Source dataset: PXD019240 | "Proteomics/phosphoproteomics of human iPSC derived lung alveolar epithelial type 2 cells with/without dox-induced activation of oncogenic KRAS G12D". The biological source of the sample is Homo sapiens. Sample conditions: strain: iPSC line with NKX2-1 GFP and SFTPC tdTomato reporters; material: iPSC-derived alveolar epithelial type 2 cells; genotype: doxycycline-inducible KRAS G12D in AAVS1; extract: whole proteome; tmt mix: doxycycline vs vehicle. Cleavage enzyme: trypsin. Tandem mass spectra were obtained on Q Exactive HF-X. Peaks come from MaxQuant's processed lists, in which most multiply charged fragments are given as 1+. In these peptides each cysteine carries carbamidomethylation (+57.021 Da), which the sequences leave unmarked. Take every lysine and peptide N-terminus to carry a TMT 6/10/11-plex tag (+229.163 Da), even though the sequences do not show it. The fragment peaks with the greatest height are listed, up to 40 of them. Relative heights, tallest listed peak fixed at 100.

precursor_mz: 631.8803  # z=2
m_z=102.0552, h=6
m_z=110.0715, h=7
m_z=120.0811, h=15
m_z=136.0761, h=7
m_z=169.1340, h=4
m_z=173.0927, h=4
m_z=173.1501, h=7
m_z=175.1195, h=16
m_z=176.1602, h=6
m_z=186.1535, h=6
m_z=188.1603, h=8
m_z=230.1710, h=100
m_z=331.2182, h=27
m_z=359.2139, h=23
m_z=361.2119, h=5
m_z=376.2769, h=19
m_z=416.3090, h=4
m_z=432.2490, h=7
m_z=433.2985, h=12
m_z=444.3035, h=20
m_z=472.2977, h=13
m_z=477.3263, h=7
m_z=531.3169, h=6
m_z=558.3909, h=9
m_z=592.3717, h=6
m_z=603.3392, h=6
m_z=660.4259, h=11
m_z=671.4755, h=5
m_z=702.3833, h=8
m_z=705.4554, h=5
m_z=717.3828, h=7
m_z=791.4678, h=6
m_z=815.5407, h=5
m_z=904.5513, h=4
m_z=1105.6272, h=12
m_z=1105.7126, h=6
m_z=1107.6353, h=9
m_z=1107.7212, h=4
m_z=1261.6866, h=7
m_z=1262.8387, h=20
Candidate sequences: {"ELMGGIGK": 0.99}
PTMs: only the fixed ones
Formula: C50[13C]8H101N11[15N]2O15S
Precursor mass error: -0.7 ppm
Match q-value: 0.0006
Protein match: Reactive oxygen species modulator 1 (ROMO1, P60602)
Residues: 51-58
Residues the ladder does not order: none
Ions assigned:
102.0552,E immonium
230.1710,intact tag
331.2182,a1
359.2139,b1
376.2769,y1
433.2985,y2
444.3035,a2
472.2977,b2
603.3392,b3
660.4259,y5
717.3828,b5
791.4678,y6
904.5513,y7